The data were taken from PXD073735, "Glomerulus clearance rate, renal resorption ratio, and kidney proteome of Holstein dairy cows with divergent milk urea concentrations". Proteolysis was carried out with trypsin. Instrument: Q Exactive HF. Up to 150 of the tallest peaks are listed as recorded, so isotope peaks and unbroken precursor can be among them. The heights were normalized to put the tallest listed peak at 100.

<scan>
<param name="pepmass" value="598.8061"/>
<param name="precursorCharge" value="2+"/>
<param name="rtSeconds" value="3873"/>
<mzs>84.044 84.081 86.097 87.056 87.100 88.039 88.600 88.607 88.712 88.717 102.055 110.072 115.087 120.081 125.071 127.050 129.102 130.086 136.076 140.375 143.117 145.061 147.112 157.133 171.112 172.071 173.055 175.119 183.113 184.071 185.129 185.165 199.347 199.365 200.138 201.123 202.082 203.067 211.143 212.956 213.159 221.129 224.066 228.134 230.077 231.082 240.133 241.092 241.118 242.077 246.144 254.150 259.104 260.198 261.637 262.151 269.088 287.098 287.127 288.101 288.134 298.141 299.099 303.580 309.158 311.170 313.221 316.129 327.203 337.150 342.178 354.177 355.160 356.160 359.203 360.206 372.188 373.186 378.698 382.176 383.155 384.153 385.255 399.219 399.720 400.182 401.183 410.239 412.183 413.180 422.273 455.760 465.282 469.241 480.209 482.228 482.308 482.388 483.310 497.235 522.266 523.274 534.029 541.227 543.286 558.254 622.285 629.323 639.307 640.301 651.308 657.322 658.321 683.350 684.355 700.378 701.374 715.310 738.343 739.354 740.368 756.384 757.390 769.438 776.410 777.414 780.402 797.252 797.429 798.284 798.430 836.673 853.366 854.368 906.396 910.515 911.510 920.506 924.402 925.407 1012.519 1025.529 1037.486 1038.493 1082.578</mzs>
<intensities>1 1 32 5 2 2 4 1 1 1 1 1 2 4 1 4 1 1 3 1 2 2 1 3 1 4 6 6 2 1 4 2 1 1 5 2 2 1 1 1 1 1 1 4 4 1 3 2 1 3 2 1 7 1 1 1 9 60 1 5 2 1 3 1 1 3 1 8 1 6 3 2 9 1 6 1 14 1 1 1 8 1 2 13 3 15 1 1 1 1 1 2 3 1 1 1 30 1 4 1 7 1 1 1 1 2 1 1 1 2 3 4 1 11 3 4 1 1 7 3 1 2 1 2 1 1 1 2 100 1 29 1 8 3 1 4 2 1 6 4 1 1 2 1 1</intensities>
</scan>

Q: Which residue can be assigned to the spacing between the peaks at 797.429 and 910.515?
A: Gap: 113.086 | Match: leucine or isoleucine (L/I) | Residue mass: 113.084

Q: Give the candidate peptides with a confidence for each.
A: NGDLPW(diox)PPLR
Match confidence: 90%

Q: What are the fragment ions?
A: 86.10 imm L/I, 87.06 a1, 87.10 imm L/I+i, 88.04 imm D, 145.06 int(GD-CO), 172.07 b2, 173.06 int(GD), 175.12 y1, 211.14 int(LP), 259.10 a3, 269.09 b3-H2O, 287.10 b3, 288.10 b3+i, 288.13 int(PW(diox)-CO), 316.13 int(PW(diox)), 342.18 y5-NH3^2, 372.19 a4, 382.18 b4-H2O, 383.16 b4-NH3, 385.26 y3, 399.22 y6^2, 399.72 y6^2+i, 400.18 b4, 401.18 b4+i, 413.18 int(PW(diox)P), 455.76 y7^2, 465.28 y4-NH3, 469.24 a5, 480.21 b5-NH3, 482.31 y4, 483.31 y4+i, 497.24 b5, 683.35 y5-NH3, 684.36 y5-NH3+i, 700.38 y5, 715.31 b6, 780.40 y6-NH3, 797.43 y6, 798.43 y6+i, 910.52 y7, 911.51 y7+i

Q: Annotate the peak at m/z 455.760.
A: The annotation at m/z 455.760 is y7^2, which stands for the last 7 residues (LPWPPLR), charge 2+.

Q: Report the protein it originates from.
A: Dihydrofolate reductase (DHFR, P00376), residues 20 to 29.